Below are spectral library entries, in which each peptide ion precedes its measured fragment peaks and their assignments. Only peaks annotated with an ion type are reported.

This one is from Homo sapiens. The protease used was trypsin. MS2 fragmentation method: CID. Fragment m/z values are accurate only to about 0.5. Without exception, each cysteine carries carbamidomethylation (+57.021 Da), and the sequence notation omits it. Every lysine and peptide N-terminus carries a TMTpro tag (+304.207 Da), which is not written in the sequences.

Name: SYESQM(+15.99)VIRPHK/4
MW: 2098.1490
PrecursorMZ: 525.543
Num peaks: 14
392.3 168 b1
421.3 237 y4(2+)
451.3 291 y1
477.7 669 y5(2+)
555.3 461 b2
556.4 136 b2 13C
600.8 999 y7(2+)
664.8 216 y8(2+)
684.3 847 b3
685.4 293 y3
707.8 128 b9(2+)
708.8 175 y9(2+)
771.3 206 b4
899.5 173 b5
Estimated confidence: almost certain

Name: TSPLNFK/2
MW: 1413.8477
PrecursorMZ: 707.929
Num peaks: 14
406.2 414 b1
451.3 792 y1
475.3 135 b2-H2O
493.2 561 b2
598.3 477 y2
695.5 129 y3-NH3
699.3 818 precursor-H2O(2+)
817.5 422 b5
922.6 999 y5
923.5 296 y5 13C
964.5 512 b6
965.4 141 b6 13C
1009.6 654 y6
1010.6 185 y6 13C
Estimated confidence: highly likely

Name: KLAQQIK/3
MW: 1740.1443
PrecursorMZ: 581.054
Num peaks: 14
369.3 265 b1(2+)
425.8 344 b2(2+)
451.3 881 y1
461.3 597 b3(2+)
525.3 546 b4(2+)
564.4 569 y2
575.3 999 precursor-H2O(3+)
589.8 262 b5(2+)
645.8 504 b6(2+)
675.4 164 y3-NH3
692.6 529 y3
820.5 215 y4
891.5 228 y5
1004.6 190 y6
Estimated confidence: almost certain

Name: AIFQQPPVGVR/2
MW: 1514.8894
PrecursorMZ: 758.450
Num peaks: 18
348.2 135 a1
376.2 561 b1
489.4 471 b2
607.3 173 y6-NH3
624.4 978 y6
625.4 202 y6 13C
636.3 244 b3
735.4 184 y7-NH3
749.4 233 precursor-H2O(2+)
764.4 142 b4
880.5 233 y8
892.5 999 b5
893.5 213 b5 13C
1027.6 789 y9
1028.5 265 y9 13C
1140.6 525 y10
1141.6 209 y10 13C
1341.8 135 b10
Estimated confidence: almost certain